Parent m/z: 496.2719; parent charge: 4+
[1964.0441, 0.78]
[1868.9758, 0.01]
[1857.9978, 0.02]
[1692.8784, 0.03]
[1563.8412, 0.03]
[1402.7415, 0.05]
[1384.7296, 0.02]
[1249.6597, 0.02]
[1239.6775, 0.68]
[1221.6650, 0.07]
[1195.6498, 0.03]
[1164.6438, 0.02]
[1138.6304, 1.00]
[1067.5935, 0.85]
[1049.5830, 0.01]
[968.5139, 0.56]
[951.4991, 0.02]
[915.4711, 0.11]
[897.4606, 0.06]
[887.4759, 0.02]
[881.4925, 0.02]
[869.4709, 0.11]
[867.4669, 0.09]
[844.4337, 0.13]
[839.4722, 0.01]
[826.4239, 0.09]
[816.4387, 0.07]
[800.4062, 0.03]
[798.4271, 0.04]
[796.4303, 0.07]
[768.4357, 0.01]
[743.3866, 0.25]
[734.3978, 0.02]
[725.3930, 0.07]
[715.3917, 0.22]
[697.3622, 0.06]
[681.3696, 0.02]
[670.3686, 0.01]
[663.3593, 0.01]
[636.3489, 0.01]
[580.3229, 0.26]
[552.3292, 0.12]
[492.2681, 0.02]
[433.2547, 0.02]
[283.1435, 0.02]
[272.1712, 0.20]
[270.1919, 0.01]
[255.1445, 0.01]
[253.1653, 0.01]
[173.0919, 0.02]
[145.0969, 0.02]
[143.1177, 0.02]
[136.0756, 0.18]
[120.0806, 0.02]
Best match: LRYFYTAVSRPGLGEPR (prob. 99%)
Modifications: none
Calculated monoisotopic mass: 1981.0534 Da
Error: +2.6 ppm
Matched intensity: 70%
Order not shown by the fragments: V8-S9, P11-E15, P16-R17
Annotation:
[1964.0441, 0.78] "none"
[1868.9758, 0.01] "y16"
[1857.9978, 0.02] "none"
[1692.8784, 0.03] "b15-H2O"
[1563.8412, 0.03] "b14-H2O"
[1402.7415, 0.05] "y13"
[1384.7296, 0.02] "y13-H2O"
[1249.6597, 0.02] "none"
[1239.6775, 0.68] "y12"
[1221.6650, 0.07] "y12-H2O"
[1195.6498, 0.03] "none"
[1164.6438, 0.02] "none"
[1138.6304, 1.00] "y11"
[1067.5935, 0.85] "y10"
[1049.5830, 0.01] "y10-H2O"
[968.5139, 0.56] "none"
[951.4991, 0.02] "y9-NH3"
[915.4711, 0.11] "b7"
[897.4606, 0.06] "b7-H2O"
[887.4759, 0.02] "a7"
[881.4925, 0.02] "y8"
[869.4709, 0.11] "none"
[867.4669, 0.09] "none"
[844.4337, 0.13] "b6"
[839.4722, 0.01] "none"
[826.4239, 0.09] "b6-H2O"
[816.4387, 0.07] "a6"
[800.4062, 0.03] "none"
[798.4271, 0.04] "none"
[796.4303, 0.07] "none"
[768.4357, 0.01] "none"
[743.3866, 0.25] "b5"
[734.3978, 0.02] "none"
[725.3930, 0.07] "y7"
[715.3917, 0.22] "a5"
[697.3622, 0.06] "none"
[681.3696, 0.02] "none"
[670.3686, 0.01] "none"
[663.3593, 0.01] "none"
[636.3489, 0.01] "none"
[580.3229, 0.26] "b4"
[552.3292, 0.12] "a4"
[492.2681, 0.02] "none"
[433.2547, 0.02] "b3"
[283.1435, 0.02] "none"
[272.1712, 0.20] "y2"
[270.1919, 0.01] "b2"
[255.1445, 0.01] "y2-NH3"
[253.1653, 0.01] "b2-NH3"
[173.0919, 0.02] "int. TA"
[145.0969, 0.02] "int. TA-CO"
[143.1177, 0.02] "none"
[136.0756, 0.18] "Imm-Y"
[120.0806, 0.02] "Imm-F"

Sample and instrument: Sample source (organism): Bos taurus. Cell lysis, BoLA-I depletion then BoLA-DR immunoaffinity capture (ILA-21), acid elution, RP-HPLC fractionation with odd/even pooling; nanoLC-MS/MS on PepMap C18, HCD top20 on Orbitrap Fusion Lumos or Q Exactive HF-X. Was there a digestion step? No, the peptides were measured without protease treatment.